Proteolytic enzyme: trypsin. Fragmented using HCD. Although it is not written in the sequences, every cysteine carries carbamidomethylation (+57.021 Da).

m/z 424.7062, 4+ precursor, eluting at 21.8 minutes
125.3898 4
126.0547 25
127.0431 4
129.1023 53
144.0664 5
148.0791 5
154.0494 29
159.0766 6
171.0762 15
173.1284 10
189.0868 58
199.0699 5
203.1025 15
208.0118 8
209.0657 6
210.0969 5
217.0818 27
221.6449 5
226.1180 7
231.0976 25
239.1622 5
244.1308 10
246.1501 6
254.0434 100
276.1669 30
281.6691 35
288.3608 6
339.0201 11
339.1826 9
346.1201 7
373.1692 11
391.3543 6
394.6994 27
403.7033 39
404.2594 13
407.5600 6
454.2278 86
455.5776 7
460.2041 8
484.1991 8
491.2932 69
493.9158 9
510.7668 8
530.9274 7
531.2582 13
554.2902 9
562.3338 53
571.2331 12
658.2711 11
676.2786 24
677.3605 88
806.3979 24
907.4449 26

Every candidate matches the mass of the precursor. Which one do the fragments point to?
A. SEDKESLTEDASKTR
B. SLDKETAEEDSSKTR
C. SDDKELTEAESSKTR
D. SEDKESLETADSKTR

A fits best.

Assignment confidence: confident
Identified fragments:
y6	677.3605
y8++	454.2278
y4	491.2932
a2	189.0868
y5	562.3338
y7++	403.7033
y5++	281.6691
y2	276.1669
y7-H2O++	394.6994
b2	217.0818
y8	907.4449
TE internal	231.0976
y7	806.3979
b6	676.2786
TE-CO internal	203.1025
y3	404.2594
b5-H2O	571.2331
b6-H2O	658.2711
EDK internal	373.1692
DK internal	244.1308
y10++	554.2902
y13+++	493.9158
y6++	339.1826
y9++	510.7668
b4	460.2041
y12+++	455.5776
AS internal	159.0766
y4++	246.1501
b2-H2O	199.0699